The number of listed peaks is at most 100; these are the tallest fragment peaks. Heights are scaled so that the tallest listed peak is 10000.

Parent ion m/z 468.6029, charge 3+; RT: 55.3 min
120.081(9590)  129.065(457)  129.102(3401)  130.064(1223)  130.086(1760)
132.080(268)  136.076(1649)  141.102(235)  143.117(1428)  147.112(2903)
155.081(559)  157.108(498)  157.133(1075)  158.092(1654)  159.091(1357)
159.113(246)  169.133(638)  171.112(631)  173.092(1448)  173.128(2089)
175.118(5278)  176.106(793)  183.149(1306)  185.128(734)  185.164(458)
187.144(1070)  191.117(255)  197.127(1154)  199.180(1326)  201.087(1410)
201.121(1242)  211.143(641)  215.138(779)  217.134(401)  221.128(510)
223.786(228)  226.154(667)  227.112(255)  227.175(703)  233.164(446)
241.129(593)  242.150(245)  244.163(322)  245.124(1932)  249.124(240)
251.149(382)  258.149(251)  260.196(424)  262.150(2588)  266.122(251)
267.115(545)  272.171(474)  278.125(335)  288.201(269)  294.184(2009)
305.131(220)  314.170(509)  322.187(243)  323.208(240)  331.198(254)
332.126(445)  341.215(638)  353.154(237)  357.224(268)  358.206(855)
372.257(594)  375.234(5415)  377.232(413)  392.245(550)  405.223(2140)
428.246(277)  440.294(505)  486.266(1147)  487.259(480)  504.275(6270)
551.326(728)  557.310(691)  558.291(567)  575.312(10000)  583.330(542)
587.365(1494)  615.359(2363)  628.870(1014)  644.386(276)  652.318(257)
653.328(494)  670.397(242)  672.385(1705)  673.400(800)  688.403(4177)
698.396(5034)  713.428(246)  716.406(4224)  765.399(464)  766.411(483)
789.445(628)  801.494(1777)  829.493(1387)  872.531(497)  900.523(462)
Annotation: imm. F = 120.081, y1-18 = 157.108, LA-28 internal = 157.133, y1-17 = 158.092, AE-28 internal = 173.092, LS-28 internal = 173.128, y1 = 175.118, PL-28 internal = 183.149, LA internal = 185.128, LT-28 internal = 187.144, LT-18 internal = 197.127, AE internal = 201.087, LS internal = 201.121, PL internal = 211.143, LT internal = 215.138, a2 = 221.128, y2-17 = 245.124, b2 = 249.124, y2 = 262.150, LAE internal = 314.170, y3-18 = 357.224, y3-17 = 358.206, y3 = 375.234, a3 = 377.232, b3 = 405.223, y4-18 = 486.266, y4 = 504.275, y5-17 = 558.291, y5 = 575.312, a5 = 587.365, b5 = 615.359, y11^2+ = 628.870, y6 = 688.403, b6-18 = 698.396, b6 = 716.406, y7 = 789.445, a7 = 801.494, b7 = 829.493, a8 = 872.531, b8 = 900.523
Matches:
* FTRPLTLAELSR, probability 99%
Molecular formula: C63H106N18O18 | Calculated monoisotopic mass: 1402.7932 Da | Intensity explained: 68% | Bond coverage: 10 of 11 | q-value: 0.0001 | Measured neutral mass: 1402.787 Da | Residues whose order the peaks leave open: P4-L5

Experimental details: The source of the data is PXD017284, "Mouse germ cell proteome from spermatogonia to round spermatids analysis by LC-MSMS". The sample under study is from Mus musculus. Experimental condition: material: male germ cells; fraction: fraction 5. Digestion was done with trypsin. These are HCD spectra acquired on Q Exactive HF.